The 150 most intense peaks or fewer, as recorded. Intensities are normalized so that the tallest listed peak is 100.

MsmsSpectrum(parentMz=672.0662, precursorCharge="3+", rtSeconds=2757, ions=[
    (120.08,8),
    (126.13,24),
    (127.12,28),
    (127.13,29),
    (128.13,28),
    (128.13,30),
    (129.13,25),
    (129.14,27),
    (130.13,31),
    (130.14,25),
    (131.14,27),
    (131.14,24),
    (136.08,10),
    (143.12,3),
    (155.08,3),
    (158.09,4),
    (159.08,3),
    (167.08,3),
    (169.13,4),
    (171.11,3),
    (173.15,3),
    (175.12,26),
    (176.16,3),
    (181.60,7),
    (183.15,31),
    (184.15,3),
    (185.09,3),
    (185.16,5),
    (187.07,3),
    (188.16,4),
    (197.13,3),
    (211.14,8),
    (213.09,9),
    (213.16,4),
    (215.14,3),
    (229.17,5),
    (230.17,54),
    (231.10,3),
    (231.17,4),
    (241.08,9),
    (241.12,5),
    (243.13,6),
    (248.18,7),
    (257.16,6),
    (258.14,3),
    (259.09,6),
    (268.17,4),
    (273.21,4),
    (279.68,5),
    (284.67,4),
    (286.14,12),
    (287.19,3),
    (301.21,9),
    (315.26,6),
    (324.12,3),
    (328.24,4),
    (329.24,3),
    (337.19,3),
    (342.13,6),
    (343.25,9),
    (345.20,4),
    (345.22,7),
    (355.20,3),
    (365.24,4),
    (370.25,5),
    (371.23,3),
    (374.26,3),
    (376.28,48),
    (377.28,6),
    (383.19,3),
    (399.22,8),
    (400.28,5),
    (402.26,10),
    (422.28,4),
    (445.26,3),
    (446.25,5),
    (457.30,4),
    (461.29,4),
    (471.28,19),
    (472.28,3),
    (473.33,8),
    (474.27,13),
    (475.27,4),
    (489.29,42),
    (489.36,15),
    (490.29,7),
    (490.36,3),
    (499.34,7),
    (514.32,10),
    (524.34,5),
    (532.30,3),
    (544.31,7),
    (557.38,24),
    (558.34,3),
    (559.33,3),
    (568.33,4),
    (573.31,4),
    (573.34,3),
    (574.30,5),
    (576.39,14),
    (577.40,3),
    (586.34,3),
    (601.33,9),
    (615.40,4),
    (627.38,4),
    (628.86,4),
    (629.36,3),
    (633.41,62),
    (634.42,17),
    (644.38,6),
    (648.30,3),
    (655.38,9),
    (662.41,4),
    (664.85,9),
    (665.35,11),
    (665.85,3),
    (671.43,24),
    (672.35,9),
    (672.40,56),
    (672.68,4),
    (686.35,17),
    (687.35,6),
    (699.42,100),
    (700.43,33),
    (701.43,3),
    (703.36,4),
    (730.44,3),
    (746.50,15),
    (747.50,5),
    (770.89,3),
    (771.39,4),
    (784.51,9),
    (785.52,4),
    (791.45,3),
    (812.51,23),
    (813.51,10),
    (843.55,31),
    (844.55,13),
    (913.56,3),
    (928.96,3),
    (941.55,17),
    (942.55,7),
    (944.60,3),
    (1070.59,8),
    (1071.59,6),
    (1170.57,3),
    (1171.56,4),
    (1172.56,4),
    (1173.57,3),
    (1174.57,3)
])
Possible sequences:
#1 [+229.1629]-ATSPLIEETPIGSIK[+229.1629] (99%)
PTMs: a TMT 6/10/11-plex tag on the N-terminus and a TMT 6/10/11-plex tag on K15; Chemical formula: C85[13C]8H158N18[15N]2O28; Monoisotopic mass: 2013.1764 Da; Mass error: +0.2 ppm; Intensity explained: 69%; Measured neutral mass: 2013.177 Da; Residues the ladder does not order: none
Ions assigned:
699.42 → b5
633.41 → y4
230.17 → whole tag
376.28 → y1
489.29 → b3
700.43 → b5 isotope
183.15 → internal-PL-CO
843.55 → y6
130.13 → reporter ion
128.13 → reporter ion
127.13 → reporter ion
127.12 → reporter ion
128.13 → reporter ion
131.14 → reporter ion
129.14 → reporter ion
129.13 → reporter ion
130.14 → reporter ion
131.14 → reporter ion
671.43 → a5
126.13 → reporter ion
812.51 → b6
471.28 → b3-H2O
634.42 → y4 isotope
941.55 → b7
489.36 → y2
746.50 → y5
576.39 → y3
844.55 → y6 isotope
286.14 → internal-TSP
402.26 → b2
813.51 → b6 isotope
301.21 → b1
213.09 → internal-ET-H2O
241.08 → internal-EE-H2O
784.51 → a6
211.14 → internal-PL
1070.59 → b8
399.22 → internal-TSPL
942.55 → b7 isotope
490.29 → b3 isotope
1071.59 → b8 isotope
377.28 → y1 isotope
243.13 → internal-IE
259.09 → internal-EE
747.50 → y5 isotope
365.24 → y5-NH3++
461.29 → a3
615.40 → y4-H2O
268.17 → internal-PIG
422.28 → y6++
785.52 → a6 isotope
568.33 → b4-H2O
273.21 → a1
231.17 → whole tag isotope
215.14 → internal-IE-CO
913.56 → a7
472.28 → b3-H2O isotope
231.10 → internal-ET
577.40 → y3 isotope
371.23 → internal-IGSI
586.34 → b4
185.09 → internal-SP
167.08 → internal-SP-H2O
258.14 → internal-IGS
355.20 → internal-PIGS
490.36 → y2 isotope
558.34 → a4
701.43 → b5 2nd isotope
944.60 → y7
171.11 → internal-IG
184.15 → internal-PL-CO isotope
143.12 → internal-IG-CO
374.26 → a2

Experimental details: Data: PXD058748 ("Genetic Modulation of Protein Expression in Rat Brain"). In terms of species, the sample is from Rattus norvegicus. Experimental condition: material: whole brain. Proteins were digested with trypsin. The peptide ions were fragmented by HCD; the mass spectrometer was Orbitrap Fusion.